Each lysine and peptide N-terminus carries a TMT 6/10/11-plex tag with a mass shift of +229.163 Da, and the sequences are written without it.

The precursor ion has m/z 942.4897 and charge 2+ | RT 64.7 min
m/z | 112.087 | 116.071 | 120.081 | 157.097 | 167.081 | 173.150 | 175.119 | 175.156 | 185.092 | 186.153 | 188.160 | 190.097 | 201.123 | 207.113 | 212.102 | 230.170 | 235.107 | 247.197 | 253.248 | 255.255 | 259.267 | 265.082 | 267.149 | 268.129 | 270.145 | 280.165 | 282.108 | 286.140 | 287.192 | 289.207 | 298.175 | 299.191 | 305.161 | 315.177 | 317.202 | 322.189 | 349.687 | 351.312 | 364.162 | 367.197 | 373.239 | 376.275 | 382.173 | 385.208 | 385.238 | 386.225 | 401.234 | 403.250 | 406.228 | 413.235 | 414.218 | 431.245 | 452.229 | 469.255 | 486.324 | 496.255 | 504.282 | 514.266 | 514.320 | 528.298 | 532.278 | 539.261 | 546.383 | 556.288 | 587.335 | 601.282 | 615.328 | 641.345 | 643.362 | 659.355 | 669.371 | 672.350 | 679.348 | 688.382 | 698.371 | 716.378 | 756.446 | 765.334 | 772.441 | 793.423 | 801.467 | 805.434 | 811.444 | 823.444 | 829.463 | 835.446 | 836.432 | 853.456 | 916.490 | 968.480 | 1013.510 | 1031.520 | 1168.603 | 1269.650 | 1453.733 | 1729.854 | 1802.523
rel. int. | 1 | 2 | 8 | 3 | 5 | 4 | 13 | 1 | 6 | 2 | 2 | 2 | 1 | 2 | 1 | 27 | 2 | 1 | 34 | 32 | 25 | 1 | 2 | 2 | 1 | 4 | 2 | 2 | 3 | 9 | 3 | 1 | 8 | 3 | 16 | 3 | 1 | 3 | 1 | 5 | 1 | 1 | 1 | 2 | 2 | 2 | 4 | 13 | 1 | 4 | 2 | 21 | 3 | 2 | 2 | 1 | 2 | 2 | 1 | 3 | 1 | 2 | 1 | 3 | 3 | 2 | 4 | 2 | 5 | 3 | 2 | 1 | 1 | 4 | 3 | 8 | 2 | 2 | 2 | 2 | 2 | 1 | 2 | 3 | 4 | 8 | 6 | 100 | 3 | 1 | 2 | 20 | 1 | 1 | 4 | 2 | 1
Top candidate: SNPSTLSDPSLSFFR
Chance of being right: 99%
Calculated monoisotopic mass: 1882.9628 Da; Protein match: STI1 domain-containing protein (KIW84_042089, A0A9D4XES0); Residues: 18-32; Species: Pisum sativum; Order not fixed by the main ion series: P9-S10
Annotated peaks: R-NH3 immonium at 112.087, F immonium at 120.081, int PS-CO at 157.097, int PS-H2O at 167.081, y1 at 175.119, int PS at 185.092, int LS at 201.123, int SF-CO at 207.113, int NP at 212.102, cleaved tag at 230.170, int SF at 235.107, int PST-H2O at 268.129, int PSL-H2O at 280.165, int PST at 286.140, a1 at 289.207, int PSL at 298.175, y2-NH3 at 305.161, b1 at 317.202, y2 at 322.189, int SFF-H2O at 364.162, int SFF at 382.173, int PSLS at 385.208, a2 at 403.250, b2-H2O at 413.235, b2-NH3 at 414.218, b2 at 431.245, y3-NH3 at 452.229, y3 at 469.255, b3 at 528.298, int PSLSF at 532.278, y4-NH3 at 539.261, y4 at 556.288, a4 at 587.335, int PSTLSD at 601.282, b4 at 615.328, y5 at 669.371, int PSLSFF at 679.348, a5 at 688.382, b5-H2O at 698.371, b5 at 716.378, a6 at 801.467, b6-H2O at 811.444, b6 at 829.463, y7-H2O at 835.446, y7-NH3 at 836.432, y7 at 853.456, b7 at 916.490, y8 at 968.480, b8-H2O at 1013.510, b8 at 1031.520, y10 at 1168.603, y11 at 1269.650, y13 at 1453.733

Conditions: The biological source of the sample is Lathyrus oleraceus subsp. oleraceus. The sample: material: seed protein isolate. Digestion: trypsin. The peptides were measured on Q Exactive.